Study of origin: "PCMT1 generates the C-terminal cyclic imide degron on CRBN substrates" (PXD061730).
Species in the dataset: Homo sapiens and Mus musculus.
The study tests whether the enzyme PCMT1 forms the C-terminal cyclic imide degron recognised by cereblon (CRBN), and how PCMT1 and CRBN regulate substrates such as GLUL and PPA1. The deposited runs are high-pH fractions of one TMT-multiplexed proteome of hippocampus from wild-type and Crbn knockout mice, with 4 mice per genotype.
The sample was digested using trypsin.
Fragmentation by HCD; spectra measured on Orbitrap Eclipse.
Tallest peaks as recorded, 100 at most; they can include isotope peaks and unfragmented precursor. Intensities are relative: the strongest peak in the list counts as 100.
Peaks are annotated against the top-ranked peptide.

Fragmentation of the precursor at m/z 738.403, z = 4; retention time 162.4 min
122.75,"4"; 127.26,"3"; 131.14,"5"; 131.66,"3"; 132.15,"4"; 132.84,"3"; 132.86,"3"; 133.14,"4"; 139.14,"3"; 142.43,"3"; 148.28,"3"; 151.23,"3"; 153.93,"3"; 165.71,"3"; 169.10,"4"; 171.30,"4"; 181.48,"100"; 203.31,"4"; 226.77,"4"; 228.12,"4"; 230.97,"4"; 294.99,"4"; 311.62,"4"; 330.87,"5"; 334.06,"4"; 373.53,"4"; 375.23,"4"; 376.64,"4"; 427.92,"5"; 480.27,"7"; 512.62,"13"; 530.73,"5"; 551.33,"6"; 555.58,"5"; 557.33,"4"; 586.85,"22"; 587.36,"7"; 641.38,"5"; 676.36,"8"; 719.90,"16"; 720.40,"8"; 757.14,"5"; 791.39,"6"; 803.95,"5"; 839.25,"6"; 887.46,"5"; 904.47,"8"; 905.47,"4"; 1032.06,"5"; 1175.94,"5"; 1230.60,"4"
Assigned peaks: 375.23 = y3, 676.36 = y6, 791.39 = y7, 904.47 = y8, 551.33 = b7++, 586.85 = b8++, 719.90 = b10++, 480.27 = b10+++, 512.62 = b11+++, 803.95 = b12++, 131.14 = reporter, 132.15 = reporter, 133.14 = reporter, 587.36 = b8++ iso1, 720.40 = b10++ iso1, 905.47 = y8 iso1
Plausible peptides:
1) (tmtpro)-RLEGELVAHEPAVQNVLDTAESLR, 0.90
Mods: a TMTpro tag on the N-terminus
Theoretical neutral mass: 2949.5844 Da
Matched intensity: 35%
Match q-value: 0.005
Protein: Spectrin alpha chain, erythrocytic 1 (Spta1, P08032)
Position in protein: 1755-1778
Order not fixed by the main ion series: R1-V7, H9-E10, V13-V16, T19-E21, S22-R24